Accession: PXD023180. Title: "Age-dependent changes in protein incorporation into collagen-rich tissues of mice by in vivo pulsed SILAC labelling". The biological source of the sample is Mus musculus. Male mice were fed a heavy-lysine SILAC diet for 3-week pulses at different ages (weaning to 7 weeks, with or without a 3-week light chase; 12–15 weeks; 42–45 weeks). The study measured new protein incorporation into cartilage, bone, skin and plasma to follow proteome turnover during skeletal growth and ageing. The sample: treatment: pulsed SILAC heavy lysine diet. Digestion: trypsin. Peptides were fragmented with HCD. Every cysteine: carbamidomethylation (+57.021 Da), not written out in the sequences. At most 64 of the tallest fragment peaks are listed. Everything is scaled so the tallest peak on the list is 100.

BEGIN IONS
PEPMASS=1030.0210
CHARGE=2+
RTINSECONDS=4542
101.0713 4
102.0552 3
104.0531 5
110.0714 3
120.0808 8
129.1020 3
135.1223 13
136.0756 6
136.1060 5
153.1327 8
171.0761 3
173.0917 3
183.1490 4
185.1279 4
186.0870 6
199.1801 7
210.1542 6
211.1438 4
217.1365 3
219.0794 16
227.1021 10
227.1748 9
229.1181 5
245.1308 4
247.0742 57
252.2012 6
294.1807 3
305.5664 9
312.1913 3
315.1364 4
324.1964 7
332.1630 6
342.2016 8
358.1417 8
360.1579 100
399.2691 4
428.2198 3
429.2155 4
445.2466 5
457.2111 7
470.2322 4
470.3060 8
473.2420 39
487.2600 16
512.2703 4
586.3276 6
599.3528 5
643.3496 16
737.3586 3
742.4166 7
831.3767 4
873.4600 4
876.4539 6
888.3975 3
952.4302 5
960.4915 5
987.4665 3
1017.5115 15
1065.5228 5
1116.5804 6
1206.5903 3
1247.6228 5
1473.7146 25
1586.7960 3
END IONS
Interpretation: DMIILPEMVGSMVGVYNGK(+6.02)
Probability: 0.99
Next best: none found
Modified residues: a heavy SILAC label on K19; Calculated monoisotopic mass: 2058.0295 Da; Precursor error: -1.0 ppm; Explained intensity: 77%; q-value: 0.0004; Organism: Mus musculus; Order taken from the database: D1-M2, P6-E7
Fragment ions: y1 = 153.13, y2 = 210.15, y3 = 324.20, y4 = 487.26, y6 = 643.35, y7 = 742.42, y8 = 873.46, y9 = 960.49, y10 = 1017.51, y11 = 1116.58, y12 = 1247.62, y14++ = 737.36, y15 = 1586.80, b2 = 247.07, b3 = 360.16, b4 = 473.24, b5 = 586.33, b14 = 1473.71, y1-H2O = 135.12, y1-NH3 = 136.11, y4-NH3 = 470.23, a2 = 219.08, a3 = 332.16, a4 = 445.25, internal LP-CO = 183.15, internal II-CO = 199.18, internal LP = 211.14, internal MI-CO = 217.14, internal PE = 227.10, internal II = 227.17, internal MI = 245.13, internal PEM = 358.14, internal PEMV = 457.21, imm(E) = 102.06, imm(M) = 104.05, imm(Y) = 136.08